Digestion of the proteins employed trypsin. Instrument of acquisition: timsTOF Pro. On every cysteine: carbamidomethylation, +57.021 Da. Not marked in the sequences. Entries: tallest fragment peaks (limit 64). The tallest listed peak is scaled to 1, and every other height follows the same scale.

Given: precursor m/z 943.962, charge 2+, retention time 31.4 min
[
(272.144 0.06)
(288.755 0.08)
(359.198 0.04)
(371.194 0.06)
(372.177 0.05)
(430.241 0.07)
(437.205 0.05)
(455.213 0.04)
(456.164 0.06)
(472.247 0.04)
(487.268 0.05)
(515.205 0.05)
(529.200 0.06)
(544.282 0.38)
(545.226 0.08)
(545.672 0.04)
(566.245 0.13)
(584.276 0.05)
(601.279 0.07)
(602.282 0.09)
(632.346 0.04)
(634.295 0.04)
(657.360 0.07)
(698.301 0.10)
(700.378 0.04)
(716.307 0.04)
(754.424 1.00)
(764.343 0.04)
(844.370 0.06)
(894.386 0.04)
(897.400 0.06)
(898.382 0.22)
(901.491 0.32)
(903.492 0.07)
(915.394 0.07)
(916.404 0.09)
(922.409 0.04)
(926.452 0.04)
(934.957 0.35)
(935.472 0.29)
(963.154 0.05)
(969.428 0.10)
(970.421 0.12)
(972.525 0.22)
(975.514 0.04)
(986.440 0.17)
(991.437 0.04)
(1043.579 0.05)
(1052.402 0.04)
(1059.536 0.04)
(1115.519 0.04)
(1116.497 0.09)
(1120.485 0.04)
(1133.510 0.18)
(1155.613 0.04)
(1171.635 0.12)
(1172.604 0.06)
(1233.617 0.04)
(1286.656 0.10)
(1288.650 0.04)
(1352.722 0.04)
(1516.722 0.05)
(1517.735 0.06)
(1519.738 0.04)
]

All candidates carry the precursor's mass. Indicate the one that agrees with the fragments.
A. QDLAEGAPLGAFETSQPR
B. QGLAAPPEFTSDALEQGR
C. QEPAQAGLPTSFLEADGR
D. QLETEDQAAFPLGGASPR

Answer: D
For the b and y ions, the match counts are 2 for A, 1 for B, 0 for C and 20 for D.

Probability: 99%
Fragment annotation:
359.198 y3 +SPR
430.241 y4 +A
487.268 y5 +G
544.282 y6 +G
657.360 y7 +L
754.424 y8 +P
901.491 y9 +F
972.525 y10 +A
1043.579 y11 +A
1171.635 y12 +Q
1286.656 y13 +D
1516.722 y15 +TE
371.194 b3 +QLE
472.247 b4 +T
601.279 b5 +E
716.307 b6 +D
844.370 b7 +Q
915.394 b8 +A
986.440 b9 +A
1133.510 b10 +F
455.213 b4-NH3
698.301 b6-H2O
897.400 b8-H2O
898.382 b8-NH3
969.428 b9-NH3
1115.519 b10-H2O
1116.497 b10-NH3
934.957 precursor-H2O(2+)
1517.735 y15+i